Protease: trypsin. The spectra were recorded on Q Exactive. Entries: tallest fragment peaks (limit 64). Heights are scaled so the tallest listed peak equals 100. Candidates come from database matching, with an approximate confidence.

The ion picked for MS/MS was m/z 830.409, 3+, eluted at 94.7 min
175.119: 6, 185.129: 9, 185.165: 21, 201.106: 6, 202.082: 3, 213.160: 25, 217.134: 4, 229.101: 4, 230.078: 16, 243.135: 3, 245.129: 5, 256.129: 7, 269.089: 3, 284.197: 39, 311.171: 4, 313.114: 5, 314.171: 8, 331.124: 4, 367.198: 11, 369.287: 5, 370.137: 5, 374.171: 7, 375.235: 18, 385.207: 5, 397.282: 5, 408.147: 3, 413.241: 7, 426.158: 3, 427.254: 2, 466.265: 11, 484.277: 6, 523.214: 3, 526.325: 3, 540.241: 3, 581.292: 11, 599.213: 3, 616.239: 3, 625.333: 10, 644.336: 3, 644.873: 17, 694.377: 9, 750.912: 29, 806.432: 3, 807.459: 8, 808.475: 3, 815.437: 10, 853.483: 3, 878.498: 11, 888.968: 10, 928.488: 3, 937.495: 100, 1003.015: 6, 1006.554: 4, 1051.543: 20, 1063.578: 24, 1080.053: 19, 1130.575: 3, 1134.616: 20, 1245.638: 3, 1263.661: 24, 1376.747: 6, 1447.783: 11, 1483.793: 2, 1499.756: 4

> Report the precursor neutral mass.
2488.205 Da, which is the difference m/z − 1.00728 multiplied by 3.

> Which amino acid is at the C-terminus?
Arginine (R)

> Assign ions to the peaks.
y1 = 175.119, y3 = 375.235, y6 = 644.336, y11²⁺ = 644.873, y13²⁺ = 750.912, y14²⁺ = 815.437, y15²⁺ = 888.968, y16²⁺ = 937.495, y17²⁺ = 1003.015, y18²⁺ = 1051.543, y19²⁺ = 1080.053, y20²⁺ = 1130.575, b2 = 230.078, b3 = 331.124, b6 = 616.239, y13-NH3 = 1483.793, y14-H2O²⁺ = 806.432, y16-H2O²⁺ = 928.488, b3-H2O = 313.114, b4-H2O = 370.137, b6-NH3 = 599.213, a2 = 202.082, internal PM-CO = 201.106, internal PF-CO = 217.134, internal PM = 229.101, internal PF = 245.129, internal TGP = 256.129, internal PFE = 374.171

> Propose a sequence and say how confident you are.
1. NDTGPMPFEPDYLVIRPGDTVR (prob. 99%)
Likely also present: VIAIEAGQAIIDVGYK, 2+, precursor 830.47. Ions: b2 = 213.160, b3 = 284.197, y3 = 367.198, b4 = 397.282, y4 = 466.265, b5 = 526.325, y5 = 581.292, y6 = 694.377, y7 = 807.459, b9 = 853.483, y8 = 878.498, y9 = 1006.554, y10 = 1063.578, y11 = 1134.616, y12 = 1263.661, y13 = 1376.747, y14 = 1447.783